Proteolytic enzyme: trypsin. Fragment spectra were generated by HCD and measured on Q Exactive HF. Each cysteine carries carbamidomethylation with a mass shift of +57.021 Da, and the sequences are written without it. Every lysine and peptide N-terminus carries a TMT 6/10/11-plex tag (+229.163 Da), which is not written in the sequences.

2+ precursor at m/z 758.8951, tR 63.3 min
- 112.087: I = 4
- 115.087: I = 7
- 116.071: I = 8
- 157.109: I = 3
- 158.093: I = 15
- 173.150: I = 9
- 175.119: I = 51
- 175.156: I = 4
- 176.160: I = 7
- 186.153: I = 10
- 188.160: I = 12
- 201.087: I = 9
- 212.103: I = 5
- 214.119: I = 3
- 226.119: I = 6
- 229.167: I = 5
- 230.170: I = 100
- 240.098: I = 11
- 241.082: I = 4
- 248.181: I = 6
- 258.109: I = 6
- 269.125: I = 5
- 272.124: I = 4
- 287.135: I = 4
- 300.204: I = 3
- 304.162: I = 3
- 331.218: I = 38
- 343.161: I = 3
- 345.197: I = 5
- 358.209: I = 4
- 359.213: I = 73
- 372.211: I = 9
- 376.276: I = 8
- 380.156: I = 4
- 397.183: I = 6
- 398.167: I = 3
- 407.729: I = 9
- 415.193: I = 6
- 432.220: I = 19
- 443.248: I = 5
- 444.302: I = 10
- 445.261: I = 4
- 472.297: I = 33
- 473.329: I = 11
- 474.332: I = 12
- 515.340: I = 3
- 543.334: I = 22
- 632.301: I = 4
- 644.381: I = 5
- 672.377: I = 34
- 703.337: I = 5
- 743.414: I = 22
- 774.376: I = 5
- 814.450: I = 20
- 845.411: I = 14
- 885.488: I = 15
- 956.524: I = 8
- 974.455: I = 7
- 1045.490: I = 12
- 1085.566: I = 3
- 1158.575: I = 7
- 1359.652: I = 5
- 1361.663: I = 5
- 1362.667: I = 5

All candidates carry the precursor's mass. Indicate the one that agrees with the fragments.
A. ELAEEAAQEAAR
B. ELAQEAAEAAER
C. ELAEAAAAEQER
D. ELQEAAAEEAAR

C, namely ELAEAAAAEQER. Counting the matched b and y ions gives 9 for A, 8 for B, 19 for C and 5 for D.

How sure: very strong, 99%
Annotation:
- imm R-NH3, 112.087
- y1-H2O, 157.109
- y1-NH3, 158.093
- y1, 175.119
- internal-AE, 201.087
- internal-AAA, 214.119
- intact tag, 230.170
- internal-EQ-H2O, 240.098
- internal-EQ, 258.109
- internal-AEA, 272.124
- y2-NH3, 287.135
- y2, 304.162
- a1, 331.218
- internal-AEAA, 343.161
- b1, 359.213
- y3-NH3, 415.193
- y3, 432.220
- a2, 444.302
- b2, 472.297
- a3, 515.340
- b3, 543.334
- y5, 632.301
- a4, 644.381
- b4, 672.377
- y6, 703.337
- b5, 743.414
- y7, 774.376
- b6, 814.450
- y8, 845.411
- b7, 885.488
- b8, 956.524
- y9, 974.455
- y10, 1045.490
- b9, 1085.566
- y11, 1158.575